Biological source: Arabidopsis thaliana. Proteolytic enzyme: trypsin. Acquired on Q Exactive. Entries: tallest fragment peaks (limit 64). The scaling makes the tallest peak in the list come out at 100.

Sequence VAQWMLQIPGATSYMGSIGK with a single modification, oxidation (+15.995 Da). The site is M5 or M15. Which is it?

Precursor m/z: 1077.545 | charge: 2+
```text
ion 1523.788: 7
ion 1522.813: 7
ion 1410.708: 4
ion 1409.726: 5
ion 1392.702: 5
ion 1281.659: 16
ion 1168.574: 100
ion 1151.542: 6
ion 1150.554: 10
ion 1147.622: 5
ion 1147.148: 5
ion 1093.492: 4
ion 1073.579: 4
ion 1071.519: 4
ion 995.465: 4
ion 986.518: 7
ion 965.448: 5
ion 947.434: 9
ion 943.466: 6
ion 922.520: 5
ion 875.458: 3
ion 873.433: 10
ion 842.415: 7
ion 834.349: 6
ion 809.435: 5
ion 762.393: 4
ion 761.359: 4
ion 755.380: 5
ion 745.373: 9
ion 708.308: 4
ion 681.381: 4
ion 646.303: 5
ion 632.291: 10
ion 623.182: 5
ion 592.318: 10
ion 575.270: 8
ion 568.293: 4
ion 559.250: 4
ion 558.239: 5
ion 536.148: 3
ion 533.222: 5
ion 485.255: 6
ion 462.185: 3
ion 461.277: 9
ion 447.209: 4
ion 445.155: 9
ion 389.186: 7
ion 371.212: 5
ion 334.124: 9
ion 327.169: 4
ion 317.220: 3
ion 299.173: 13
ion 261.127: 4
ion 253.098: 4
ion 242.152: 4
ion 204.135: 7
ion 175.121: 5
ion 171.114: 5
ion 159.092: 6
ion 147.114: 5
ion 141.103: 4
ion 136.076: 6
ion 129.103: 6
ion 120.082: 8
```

The modification is placed on M5, which gives VAQWM[Oxidation]LQIPGATSYMGSIGK. M5, not M15, is consistent with b5 at 632.291, y12 at 1168.574 and y13 at 1281.659.

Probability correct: 0.99
Assigned peaks: 147.11 y1, 204.14 y2, 317.22 y3, 461.28 y5, 592.32 y6, 755.38 y7, 842.42 y8, 943.47 y9, 1071.52 y11, 1168.57 y12, 1281.66 y13, 1409.73 y14, 1522.81 y15, 171.11 b2, 299.17 b3, 485.26 b4, 632.29 b5, 745.37 b6, 873.43 b7, 986.52 b8, 129.10 y1-H2O, 1150.55 y12-H2O, 1151.54 y12-NH3, 1392.70 y14-NH3, 568.29 b5-CH4SO, 681.38 b6-CH4SO, 809.44 b7-CH4SO, 922.52 b8-CH4SO, 242.15 internal LQ, 261.13 internal M[Oxidation]L, 327.17 internal PGAT, 334.12 internal WM[Oxidation], 389.19 internal M[Oxidation]LQ, 447.21 internal WM[Oxidation]L, 462.19 internal QWM[Oxidation], 533.22 internal AQWM[Oxidation], 575.27 internal QWM[Oxidation]L, 136.08 immonium Y, 159.09 immonium W